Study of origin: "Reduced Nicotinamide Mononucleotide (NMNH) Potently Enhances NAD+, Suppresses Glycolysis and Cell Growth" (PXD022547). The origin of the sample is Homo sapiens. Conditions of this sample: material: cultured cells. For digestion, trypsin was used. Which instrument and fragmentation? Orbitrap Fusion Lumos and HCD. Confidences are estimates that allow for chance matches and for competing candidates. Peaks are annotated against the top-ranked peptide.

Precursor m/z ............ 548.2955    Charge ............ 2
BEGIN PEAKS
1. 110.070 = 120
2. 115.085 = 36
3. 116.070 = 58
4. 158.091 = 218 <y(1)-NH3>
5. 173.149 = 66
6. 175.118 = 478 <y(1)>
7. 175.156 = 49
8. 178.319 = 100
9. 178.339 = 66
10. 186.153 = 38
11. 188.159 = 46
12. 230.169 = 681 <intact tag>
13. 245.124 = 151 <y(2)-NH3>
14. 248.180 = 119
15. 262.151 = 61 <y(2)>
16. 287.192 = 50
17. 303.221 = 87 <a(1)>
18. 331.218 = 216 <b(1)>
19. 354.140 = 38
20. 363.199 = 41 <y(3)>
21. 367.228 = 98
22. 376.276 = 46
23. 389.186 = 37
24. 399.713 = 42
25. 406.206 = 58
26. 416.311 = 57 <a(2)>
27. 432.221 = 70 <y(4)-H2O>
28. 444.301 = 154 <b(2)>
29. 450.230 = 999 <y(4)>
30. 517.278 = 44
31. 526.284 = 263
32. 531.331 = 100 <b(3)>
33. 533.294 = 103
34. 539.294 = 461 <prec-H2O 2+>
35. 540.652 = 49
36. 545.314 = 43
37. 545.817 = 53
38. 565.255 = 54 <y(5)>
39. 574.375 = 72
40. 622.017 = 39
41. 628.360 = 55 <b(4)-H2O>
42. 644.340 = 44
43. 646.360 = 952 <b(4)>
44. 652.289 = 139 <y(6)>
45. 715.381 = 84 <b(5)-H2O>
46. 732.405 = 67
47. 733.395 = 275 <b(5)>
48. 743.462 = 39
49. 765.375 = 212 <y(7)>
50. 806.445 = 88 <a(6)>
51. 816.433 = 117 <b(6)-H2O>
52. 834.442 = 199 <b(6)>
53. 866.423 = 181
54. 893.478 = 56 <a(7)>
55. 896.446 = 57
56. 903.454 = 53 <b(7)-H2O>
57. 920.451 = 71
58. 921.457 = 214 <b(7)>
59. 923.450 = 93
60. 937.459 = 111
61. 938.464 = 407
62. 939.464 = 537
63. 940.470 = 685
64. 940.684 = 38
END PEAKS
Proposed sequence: [TMT6plex]-TISDSTSR, very strong, 99%
Error: -0.6 ppm; Matched intensity: 61%; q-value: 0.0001; Protein match: Zinc finger CCCH domain-containing protein 13 (ZC3H13, Q5T200); Protein positions: 15-22; Order not fixed by the main ion series: none